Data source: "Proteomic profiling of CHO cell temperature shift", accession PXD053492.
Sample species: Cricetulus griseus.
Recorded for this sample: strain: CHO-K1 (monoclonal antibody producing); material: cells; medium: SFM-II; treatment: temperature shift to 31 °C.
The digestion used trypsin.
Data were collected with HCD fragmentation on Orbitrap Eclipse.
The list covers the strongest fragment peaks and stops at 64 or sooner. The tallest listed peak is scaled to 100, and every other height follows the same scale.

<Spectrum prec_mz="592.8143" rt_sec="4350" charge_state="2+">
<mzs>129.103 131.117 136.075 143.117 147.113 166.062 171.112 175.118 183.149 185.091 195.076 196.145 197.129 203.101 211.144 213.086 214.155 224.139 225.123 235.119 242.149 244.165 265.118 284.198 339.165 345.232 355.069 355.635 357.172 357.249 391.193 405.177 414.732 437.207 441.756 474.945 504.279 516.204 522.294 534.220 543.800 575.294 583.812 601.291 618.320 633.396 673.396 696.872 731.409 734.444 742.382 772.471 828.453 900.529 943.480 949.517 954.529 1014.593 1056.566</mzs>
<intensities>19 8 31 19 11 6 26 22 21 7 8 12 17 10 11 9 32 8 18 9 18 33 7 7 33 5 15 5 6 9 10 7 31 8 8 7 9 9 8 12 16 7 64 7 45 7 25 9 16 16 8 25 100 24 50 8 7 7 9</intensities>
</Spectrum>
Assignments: 175.118 = y1+ +R | 391.193 = y3+ +TD | 504.279 = y4+ +L | 618.320 = y5+ +N | 731.409 = y6+ +I | 828.453 = y7+ +P | 414.732 = y7++ | 943.480 = y8+ +D | 1056.566 = y9+ +L | 242.149 = b2+ +QL | 357.172 = b3+ +D | 601.291 = y5-NH3+ | 224.139 = b2-H2O+ | 225.123 = b2-NH3+ | 339.165 = b3-H2O+ | 437.207 = b4-NH3+ | 214.155 = a2+ | 583.812 = precursor-H2O++ | 183.149 = internal-PI-CO | 185.091 = internal-DP-CO | 211.144 = internal-PI | 213.086 = internal-DP
Suggested sequence: QLDPINLTDR (very strong, 99%)
Chemical formula: C50H85N15O18
Calculated mass: 1183.6197 Da
Precursor mass error: -4.8 ppm
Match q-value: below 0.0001
Precursor neutral mass: 1183.614 Da
Order taken from the database: T8-D9
Likely interfering peptide: ETGYTYILPK (2+), giving 147.113 = y1+ | 244.165 = y2+ | 357.249 = y3+ | 633.396 = y5+ | 734.444 = y6+ | 954.529 = y8+